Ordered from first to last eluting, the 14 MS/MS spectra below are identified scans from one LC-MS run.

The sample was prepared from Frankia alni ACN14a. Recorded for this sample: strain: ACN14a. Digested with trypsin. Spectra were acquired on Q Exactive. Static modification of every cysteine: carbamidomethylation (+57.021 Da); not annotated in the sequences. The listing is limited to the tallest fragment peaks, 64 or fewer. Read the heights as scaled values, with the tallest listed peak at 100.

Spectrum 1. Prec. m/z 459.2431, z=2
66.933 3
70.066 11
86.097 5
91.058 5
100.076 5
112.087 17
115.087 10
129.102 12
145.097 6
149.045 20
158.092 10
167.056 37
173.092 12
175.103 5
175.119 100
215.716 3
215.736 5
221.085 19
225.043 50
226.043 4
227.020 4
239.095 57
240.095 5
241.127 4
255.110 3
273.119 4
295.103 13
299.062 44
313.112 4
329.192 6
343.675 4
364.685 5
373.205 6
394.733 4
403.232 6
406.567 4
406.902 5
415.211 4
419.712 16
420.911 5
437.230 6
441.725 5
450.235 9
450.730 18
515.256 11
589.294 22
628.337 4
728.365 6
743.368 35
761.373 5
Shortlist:
* ATRGELDR	high, 99%
Fragment ions: 175.119 is y_1 | 743.368 is b_7 | 589.294 is y_5 | 450.730 is precursor-NH3++ | 112.087 is immonium R-NH3 | 173.092 is b_2 | 515.256 is b_5 | 158.092 is y_1-NH3 | 450.235 is precursor-H2O++ | 373.205 is y_6++ | 403.232 is y_3 | 329.192 is b_3 | 728.365 is y_6-NH3 | 145.097 is a_2 | 86.097 is immonium L/I | 364.685 is y_6-NH3++ | 628.337 is b_6 | 273.119 is y_2-NH3 | 415.211 is y_7-NH3++

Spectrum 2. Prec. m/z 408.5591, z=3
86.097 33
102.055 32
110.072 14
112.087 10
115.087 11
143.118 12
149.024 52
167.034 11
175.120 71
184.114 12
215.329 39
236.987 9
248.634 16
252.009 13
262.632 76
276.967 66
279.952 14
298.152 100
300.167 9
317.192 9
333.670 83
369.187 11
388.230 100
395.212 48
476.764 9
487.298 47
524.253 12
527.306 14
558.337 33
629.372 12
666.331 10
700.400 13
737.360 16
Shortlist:
* RTHEAAAVAAAR	high, 99%
Fragment ions: 298.152 is b_5++ | 388.230 is y_4 | 333.670 is b_6++ | 262.632 is b_4++ | 175.120 is y_1 | 395.212 is b_3 | 487.298 is y_5 | 558.337 is y_6 | 102.055 is immonium E | 737.360 is b_7 | 110.072 is immonium H | 700.400 is y_8 | 629.372 is y_7 | 524.253 is b_4 | 369.187 is b_7++ | 666.331 is b_6 | 112.087 is immonium R-NH3 | 300.167 is y_3-NH3 | 317.192 is y_3

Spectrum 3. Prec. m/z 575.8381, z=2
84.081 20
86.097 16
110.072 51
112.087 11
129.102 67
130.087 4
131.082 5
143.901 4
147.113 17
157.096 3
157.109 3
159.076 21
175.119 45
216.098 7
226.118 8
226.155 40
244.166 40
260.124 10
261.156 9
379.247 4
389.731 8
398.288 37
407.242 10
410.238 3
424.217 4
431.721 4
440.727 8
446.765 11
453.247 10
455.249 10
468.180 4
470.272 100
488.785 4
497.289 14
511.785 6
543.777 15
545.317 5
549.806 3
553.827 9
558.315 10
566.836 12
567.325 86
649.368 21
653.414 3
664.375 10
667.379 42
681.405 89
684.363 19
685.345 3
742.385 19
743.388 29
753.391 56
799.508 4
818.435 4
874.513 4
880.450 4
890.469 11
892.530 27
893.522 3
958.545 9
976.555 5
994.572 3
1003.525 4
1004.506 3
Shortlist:
* KLRPGEPPTR	high, 99%
Fragment ions: 470.272 is y_4 | 681.405 is b_6 | 567.325 is precursor-NH3++ | 753.391 is y_7 | 175.119 is y_1 | 398.288 is b_3 | 84.081 is immonium K-NH3 | 86.097 is immonium L/I | 566.836 is precursor-H2O++ | 112.087 is immonium R-NH3 | 455.249 is y_8++ | 664.375 is b_6-NH3 | 453.247 is y_4-NH3 | 958.545 is b_9-H2O | 389.731 is b_7++ | 511.785 is y_9++ | 976.555 is b_9 | 488.785 is b_9++ | 157.109 is y_1-H2O | 653.414 is a_6

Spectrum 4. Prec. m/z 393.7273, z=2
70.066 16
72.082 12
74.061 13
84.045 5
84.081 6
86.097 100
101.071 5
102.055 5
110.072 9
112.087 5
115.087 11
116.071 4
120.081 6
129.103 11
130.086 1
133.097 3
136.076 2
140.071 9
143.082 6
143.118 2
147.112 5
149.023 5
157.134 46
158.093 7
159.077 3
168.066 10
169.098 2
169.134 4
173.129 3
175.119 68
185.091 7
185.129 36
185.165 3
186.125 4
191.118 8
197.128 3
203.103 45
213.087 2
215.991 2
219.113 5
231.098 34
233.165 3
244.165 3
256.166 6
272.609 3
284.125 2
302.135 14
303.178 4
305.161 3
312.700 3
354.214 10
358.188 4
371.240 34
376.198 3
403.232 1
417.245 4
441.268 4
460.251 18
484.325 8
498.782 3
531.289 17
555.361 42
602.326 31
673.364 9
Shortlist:
* LAAAGLDR	fairly high, 90%
Fragment ions: 86.097 is immonium L/I | 175.119 is y_1 | 157.134 is a_2 | 185.129 is b_2 | 602.326 is y_6 | 460.251 is y_4 | 531.289 is y_5 | 115.087 is internal AA-CO | 673.364 is y_7 | 158.093 is y_1-NH3 | 143.082 is internal AA | 256.166 is b_3 | 112.087 is immonium R-NH3 | 403.232 is y_3

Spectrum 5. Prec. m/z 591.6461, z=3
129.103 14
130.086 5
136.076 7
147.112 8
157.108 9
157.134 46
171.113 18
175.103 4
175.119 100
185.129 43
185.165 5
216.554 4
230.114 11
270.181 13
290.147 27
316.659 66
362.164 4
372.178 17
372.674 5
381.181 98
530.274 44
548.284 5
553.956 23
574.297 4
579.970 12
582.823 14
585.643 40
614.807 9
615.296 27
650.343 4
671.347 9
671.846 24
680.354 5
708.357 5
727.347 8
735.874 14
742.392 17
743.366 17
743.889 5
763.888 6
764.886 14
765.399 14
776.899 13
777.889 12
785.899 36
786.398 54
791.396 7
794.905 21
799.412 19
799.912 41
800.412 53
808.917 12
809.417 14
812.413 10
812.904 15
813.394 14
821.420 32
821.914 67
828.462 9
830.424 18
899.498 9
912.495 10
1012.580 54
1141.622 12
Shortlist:
* IATQLTLRDEGREDR	high, 99%
Fragment ions: 175.119 is y_1 | 381.181 is y_6++ | 821.914 is y_14-NH3++ | 316.659 is y_5++ | 786.398 is y_13-NH3++ | 1012.580 is b_9 | 800.412 is b_14++ 13C | 157.134 is a_2 | 530.274 is y_13+++ | 185.129 is b_2 | 799.912 is b_14++ | 585.643 is precursor-H2O+++ | 785.899 is y_13-H2O++ | 821.420 is y_14-H2O++ | 290.147 is y_2 | 671.846 is y_11-NH3++ | 553.956 is y_14+++ | 794.905 is y_13++ | 830.424 is y_14++ | 742.392 is b_13++ | 372.178 is y_6-H2O++ | 735.874 is y_12-NH3++ | 1141.622 is b_10 | 230.114 is internal TQ | 157.108 is y_1-H2O | 671.347 is y_11-H2O++ | 614.807 is y_10-H2O++ | 791.396 is b_14-NH3++ | 680.354 is y_11++

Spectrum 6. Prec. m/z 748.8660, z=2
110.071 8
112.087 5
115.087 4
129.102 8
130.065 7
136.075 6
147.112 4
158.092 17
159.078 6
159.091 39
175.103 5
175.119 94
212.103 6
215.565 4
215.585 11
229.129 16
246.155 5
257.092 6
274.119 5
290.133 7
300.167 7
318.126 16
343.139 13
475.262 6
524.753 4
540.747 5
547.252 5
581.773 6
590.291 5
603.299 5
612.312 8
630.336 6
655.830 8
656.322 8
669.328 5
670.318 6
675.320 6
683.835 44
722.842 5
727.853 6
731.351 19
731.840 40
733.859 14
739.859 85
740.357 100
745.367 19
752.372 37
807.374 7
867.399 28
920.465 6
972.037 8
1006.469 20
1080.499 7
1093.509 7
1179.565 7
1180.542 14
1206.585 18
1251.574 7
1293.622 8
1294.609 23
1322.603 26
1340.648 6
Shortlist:
* WSSIRDNYASAAR	high, 99%
Fragment ions: 740.357 is precursor-NH3++ | 175.119 is y_1 | 739.859 is precursor-H2O++ | 159.091 is immonium W | 752.372 is y_7 | 867.399 is y_8 | 1322.603 is b_12 | 1006.469 is y_9-NH3 | 745.367 is b_6 | 1206.585 is y_11-NH3 | 158.092 is y_1-NH3 | 229.129 is y_2-NH3 | 1180.542 is b_10 | 343.139 is b_3-H2O | 612.312 is y_11++ | 655.830 is y_12++ | 1293.622 is y_12-NH3 | 1251.574 is b_11 | 300.167 is y_3-NH3 | 1093.509 is b_9 | 136.075 is immonium Y | 159.078 is internal AS | 630.336 is b_5 | 475.262 is y_5 | 581.773 is b_10-H2O++ | 274.119 is b_2 | 246.155 is y_2 | 603.299 is y_11-H2O++ | 547.252 is b_9++ | 112.087 is immonium R-NH3

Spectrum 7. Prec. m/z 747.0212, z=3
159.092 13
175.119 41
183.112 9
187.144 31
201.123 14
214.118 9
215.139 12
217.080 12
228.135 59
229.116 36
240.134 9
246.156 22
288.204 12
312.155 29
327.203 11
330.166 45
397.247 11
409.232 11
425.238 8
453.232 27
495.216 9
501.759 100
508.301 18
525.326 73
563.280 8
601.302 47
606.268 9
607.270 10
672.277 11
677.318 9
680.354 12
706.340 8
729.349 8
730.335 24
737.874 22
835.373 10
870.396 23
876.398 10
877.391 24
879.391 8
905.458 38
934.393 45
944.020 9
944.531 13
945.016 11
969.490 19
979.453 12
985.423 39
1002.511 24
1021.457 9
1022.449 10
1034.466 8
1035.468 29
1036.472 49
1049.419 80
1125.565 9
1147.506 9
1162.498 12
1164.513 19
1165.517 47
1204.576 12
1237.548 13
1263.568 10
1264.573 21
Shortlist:
* TDWGTKEYGGAAPPQGDVPHR	fairly high, 90%
Fragment ions: 501.759 is y_9++ | 601.302 is y_12++ | 175.119 is y_1 | 905.458 is y_8 | 312.155 is internal DVP | 453.232 is y_8++ | 1002.511 is y_9 | 508.301 is y_4 | 159.092 is immonium W | 1237.548 is b_12 | 680.354 is y_6 | 217.080 is b_2 | 409.232 is y_3 | 240.134 is internal AAP | 495.216 is internal PPQGD

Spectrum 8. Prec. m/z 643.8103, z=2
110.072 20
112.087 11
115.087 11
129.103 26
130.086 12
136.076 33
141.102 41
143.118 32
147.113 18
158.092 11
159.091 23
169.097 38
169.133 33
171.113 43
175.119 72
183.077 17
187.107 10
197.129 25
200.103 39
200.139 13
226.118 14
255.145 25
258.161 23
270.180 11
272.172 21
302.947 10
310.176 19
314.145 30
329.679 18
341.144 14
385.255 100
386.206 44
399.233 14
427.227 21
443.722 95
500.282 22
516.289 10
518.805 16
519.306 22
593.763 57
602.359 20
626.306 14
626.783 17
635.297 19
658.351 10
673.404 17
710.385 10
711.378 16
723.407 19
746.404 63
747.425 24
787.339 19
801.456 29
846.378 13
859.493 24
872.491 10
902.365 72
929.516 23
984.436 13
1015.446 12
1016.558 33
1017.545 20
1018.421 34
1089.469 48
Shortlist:
* WVDDRDDLPR	high, 99%
Fragment ions: 385.255 is y_3 | 443.722 is y_7++ | 175.119 is y_1 | 902.365 is b_7 | 386.206 is y_6++ | 255.145 is y_2-NH3 | 159.091 is immonium W | 258.161 is a_2 | 500.282 is y_4 | 272.172 is y_2 | 635.297 is precursor-NH3++ | 787.339 is b_6 | 984.436 is y_8-NH3 | 1015.446 is b_8 | 112.087 is immonium R-NH3 | 158.092 is y_1-NH3
Probable second peptide in the scan: AVVSGAGAAGVAVTR, 2+, precursor 643.37. Ions: 171.113 is b_2 | 270.180 is b_3 | 602.359 is y_6 | 801.456 is y_9 | 872.491 is y_10 | 929.516 is y_11

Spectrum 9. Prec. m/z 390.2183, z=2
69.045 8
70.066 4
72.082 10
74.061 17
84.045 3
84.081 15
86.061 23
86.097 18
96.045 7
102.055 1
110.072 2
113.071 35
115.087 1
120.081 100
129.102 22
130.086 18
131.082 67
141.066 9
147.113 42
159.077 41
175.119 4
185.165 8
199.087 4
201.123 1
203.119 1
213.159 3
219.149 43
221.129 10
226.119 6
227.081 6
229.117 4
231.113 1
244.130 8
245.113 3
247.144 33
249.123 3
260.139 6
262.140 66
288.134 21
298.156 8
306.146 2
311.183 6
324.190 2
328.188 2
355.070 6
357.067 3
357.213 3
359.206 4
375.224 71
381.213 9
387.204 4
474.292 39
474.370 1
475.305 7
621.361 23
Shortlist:
* GTFVIDK	high, 99%
Fragment ions: 120.081 is immonium F | 375.224 is y_3 | 131.082 is a_2 | 262.140 is y_2 | 219.149 is internal FV-CO | 147.113 is y_1 | 159.077 is b_2 | 474.292 is y_4 | 247.144 is internal FV | 621.361 is y_5 | 129.102 is y_1-H2O | 288.134 is b_3-H2O | 86.097 is immonium L/I | 130.086 is y_1-NH3 | 74.061 is immonium T | 84.081 is immonium K-NH3 | 72.082 is immonium V | 221.129 is internal TF-CO | 381.213 is precursor-H2O++ | 141.066 is b_2-H2O | 185.165 is internal VI-CO | 244.130 is y_2-H2O | 311.183 is y_5++ | 229.117 is internal ID | 387.204 is b_4-H2O | 213.159 is internal VI | 357.213 is y_3-H2O | 249.123 is internal TF | 245.113 is y_2-NH3 | 306.146 is b_3 | 328.188 is internal VID | 201.123 is internal ID-CO | 231.113 is internal TF-H2O

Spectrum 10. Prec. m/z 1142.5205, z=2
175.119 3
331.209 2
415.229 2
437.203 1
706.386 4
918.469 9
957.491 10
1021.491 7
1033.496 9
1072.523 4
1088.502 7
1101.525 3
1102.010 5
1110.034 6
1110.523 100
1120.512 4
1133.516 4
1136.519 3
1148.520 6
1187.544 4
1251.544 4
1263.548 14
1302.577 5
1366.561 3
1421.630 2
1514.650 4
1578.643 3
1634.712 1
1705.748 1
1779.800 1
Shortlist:
* TAYTLRPDDDDWGQAGTM(+15.99)VR	fairly high, 90%
Fragment ions: 1110.523 is precursor-CH4SO++ | 1263.548 is b_11 | 957.491 is y_9-CH4SO | 918.469 is b_8 | 1033.496 is b_9 | 1021.491 is y_9 | 1148.520 is b_10 | 1302.577 is y_12-CH4SO | 1187.544 is y_11-CH4SO | 1133.516 is precursor-H2O++ | 1514.650 is y_14-CH4SO | 706.386 is b_6 | 1072.523 is y_10-CH4SO | 1251.544 is y_11 | 175.119 is y_1 | 1578.643 is y_14 | 1136.519 is y_10 | 1366.561 is y_12 | 1634.712 is b_14 | 1705.748 is b_15 | 437.203 is b_4

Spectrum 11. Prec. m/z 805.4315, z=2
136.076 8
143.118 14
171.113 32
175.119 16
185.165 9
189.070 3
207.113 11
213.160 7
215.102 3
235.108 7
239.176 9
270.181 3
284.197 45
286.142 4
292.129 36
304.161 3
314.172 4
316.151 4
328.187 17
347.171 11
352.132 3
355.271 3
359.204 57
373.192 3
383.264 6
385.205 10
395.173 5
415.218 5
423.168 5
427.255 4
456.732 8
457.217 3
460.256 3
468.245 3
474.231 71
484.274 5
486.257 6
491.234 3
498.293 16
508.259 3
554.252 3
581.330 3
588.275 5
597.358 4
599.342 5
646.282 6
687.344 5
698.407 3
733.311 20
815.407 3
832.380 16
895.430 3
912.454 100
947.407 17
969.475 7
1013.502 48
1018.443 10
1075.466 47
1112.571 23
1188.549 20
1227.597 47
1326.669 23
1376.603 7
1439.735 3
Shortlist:
* AVIVDVTPQVNDPSR	high, 99%
Fragment ions: 912.454 is y_8 | 474.231 is y_4 | 359.204 is y_3 | 1013.502 is y_9 | 1227.597 is y_11 | 284.197 is b_3 | 171.113 is b_2 | 1326.669 is y_12 | 1112.571 is y_10 | 328.187 is internal IVD | 175.119 is y_1 | 498.293 is b_5 | 143.118 is a_2 | 185.165 is internal VI-CO | 456.732 is y_8++ | 213.160 is internal VI | 383.264 is b_4 | 415.218 is internal VDVT | 588.275 is y_5 | 687.344 is y_6 | 316.151 is internal DVT | 314.172 is internal VDV | 427.255 is internal VIVD | 597.358 is b_6 | 355.271 is a_4 | 815.407 is y_7 | 895.430 is y_8-NH3 | 215.102 is internal VD | 698.407 is b_7
Probable second peptide in the scan: AYGMLGADVSGDPSDR, 2+, precursor 805.86. Ions: 235.108 is b_2 | 292.129 is b_3 | 423.168 is b_4 | 646.282 is y_6 | 733.311 is y_7 | 832.380 is y_8 | 947.407 is y_9 | 1018.443 is y_10 | 1075.466 is y_11 | 1188.549 is y_12

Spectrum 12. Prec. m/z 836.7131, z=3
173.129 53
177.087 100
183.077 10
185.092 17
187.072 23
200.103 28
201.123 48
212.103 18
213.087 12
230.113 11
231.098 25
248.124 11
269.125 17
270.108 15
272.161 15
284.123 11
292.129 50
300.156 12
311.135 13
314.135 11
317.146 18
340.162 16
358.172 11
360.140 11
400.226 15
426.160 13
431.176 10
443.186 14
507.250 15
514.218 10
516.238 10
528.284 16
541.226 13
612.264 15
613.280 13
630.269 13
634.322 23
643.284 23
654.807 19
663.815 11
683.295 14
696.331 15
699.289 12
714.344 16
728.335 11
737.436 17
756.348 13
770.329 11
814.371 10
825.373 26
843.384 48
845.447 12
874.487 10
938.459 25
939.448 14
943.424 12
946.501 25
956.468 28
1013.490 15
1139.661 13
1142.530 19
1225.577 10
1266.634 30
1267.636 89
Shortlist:
* TVAQQDAELGETTEATEEAGAASASA	fairly high, 90%
Fragment ions: 177.087 is y_2 | 173.129 is a_2 | 843.384 is b_8 | 201.123 is b_2 | 956.468 is b_9 | 200.103 is internal AQ | 825.373 is b_8-H2O | 231.098 is internal ET | 938.459 is b_9-H2O | 187.072 is internal DA | 1142.530 is b_11 | 317.146 is y_4-H2O | 714.344 is b_7 | 528.284 is b_5 | 696.331 is b_7-H2O | 272.161 is b_3 | 1013.490 is b_10 | 443.186 is internal AQQD | 939.448 is b_9-NH3 | 213.087 is internal ET-H2O | 300.156 is internal ELG | 230.113 is y_3-H2O | 360.140 is internal TEE | 248.124 is y_3 | 431.176 is internal EATE | 516.238 is y_7-H2O | 1225.577 is b_12-H2O

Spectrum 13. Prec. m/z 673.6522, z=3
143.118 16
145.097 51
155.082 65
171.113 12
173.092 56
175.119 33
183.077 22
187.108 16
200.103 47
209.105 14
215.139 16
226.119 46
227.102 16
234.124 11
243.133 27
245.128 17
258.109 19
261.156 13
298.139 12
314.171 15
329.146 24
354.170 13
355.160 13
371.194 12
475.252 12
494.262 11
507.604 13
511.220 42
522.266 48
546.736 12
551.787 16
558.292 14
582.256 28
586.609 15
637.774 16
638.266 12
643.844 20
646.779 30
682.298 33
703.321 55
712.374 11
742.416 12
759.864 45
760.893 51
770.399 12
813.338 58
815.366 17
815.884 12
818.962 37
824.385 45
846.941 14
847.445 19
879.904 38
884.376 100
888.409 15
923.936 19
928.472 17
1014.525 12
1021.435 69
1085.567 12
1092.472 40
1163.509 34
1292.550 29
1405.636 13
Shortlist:
* ATAQELLEAAHAMCPYSR	high, 99%
Fragment ions: 884.376 is y_7 | 1021.435 is y_8 | 155.082 is b_2-H2O | 813.338 is y_6 | 173.092 is b_2 | 703.321 is y_12++ | 145.097 is a_2 | 522.266 is y_4 | 200.103 is internal AQ | 226.119 is b_3-H2O | 824.385 is y_14++ | 759.864 is y_13++ | 511.220 is y_8++ | 1092.472 is y_9 | 879.904 is y_15-NH3++ | 1163.509 is y_10 | 175.119 is y_1 | 682.298 is y_5 | 646.779 is y_11++ | 1292.550 is y_11 | 582.256 is y_10++ | 243.133 is internal EL | 329.146 is internal AQE | 923.936 is y_16++ | 258.109 is internal QE | 637.774 is y_11-H2O++ | 215.139 is internal EL-CO | 888.409 is y_15++ | 314.171 is internal LEA | 209.105 is internal AH | 355.160 is b_4-NH3 | 1405.636 is y_12 | 371.194 is internal QEL | 638.266 is y_11-NH3++ | 546.736 is y_9++

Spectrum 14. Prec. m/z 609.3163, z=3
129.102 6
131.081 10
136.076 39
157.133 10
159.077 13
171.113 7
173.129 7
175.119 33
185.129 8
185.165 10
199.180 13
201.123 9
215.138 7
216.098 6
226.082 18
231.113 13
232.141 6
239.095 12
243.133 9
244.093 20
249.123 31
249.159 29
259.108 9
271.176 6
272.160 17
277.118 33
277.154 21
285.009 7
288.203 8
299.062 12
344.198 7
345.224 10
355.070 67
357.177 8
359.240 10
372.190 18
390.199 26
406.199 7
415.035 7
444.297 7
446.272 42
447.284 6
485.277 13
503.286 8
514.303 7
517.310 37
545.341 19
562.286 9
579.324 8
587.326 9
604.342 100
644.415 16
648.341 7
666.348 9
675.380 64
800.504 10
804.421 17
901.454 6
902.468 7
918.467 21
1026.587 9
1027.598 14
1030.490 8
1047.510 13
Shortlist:
* EFLIYLENEASASAIR	high, 99%
Fragment ions: 604.342 is y_6 | 675.380 is y_7 | 446.272 is y_4 | 136.076 is immonium Y | 517.310 is y_5 | 277.118 is b_2 | 175.119 is y_1 | 249.123 is a_2 | 249.159 is internal IY-CO | 390.199 is b_3 | 918.467 is y_9 | 277.154 is internal IY | 244.093 is internal EN | 372.190 is b_3-H2O | 226.082 is internal EN-H2O | 804.421 is y_8 | 485.277 is b_4-H2O | 1047.510 is y_10 | 359.240 is y_3 | 157.133 is internal AI-CO | 259.108 is b_2-H2O | 243.133 is internal LE | 666.348 is b_5 | 1030.490 is y_10-NH3 | 503.286 is b_4 | 185.129 is internal AI | 357.177 is internal LEN | 288.203 is y_2 | 648.341 is b_5-H2O | 406.199 is internal YLE | 215.138 is internal LE-CO | 271.176 is y_2-NH3 | 216.098 is internal EN-CO
Probable second peptide in the scan: SALVAAGLDPEGVVTVIGR, 3+, precursor 608.68. Ions: 159.077 is b_2 | 232.141 is y_2 | 272.160 is b_3 | 345.224 is y_3 | 545.341 is y_5 | 800.504 is y_8 | 1026.587 is y_10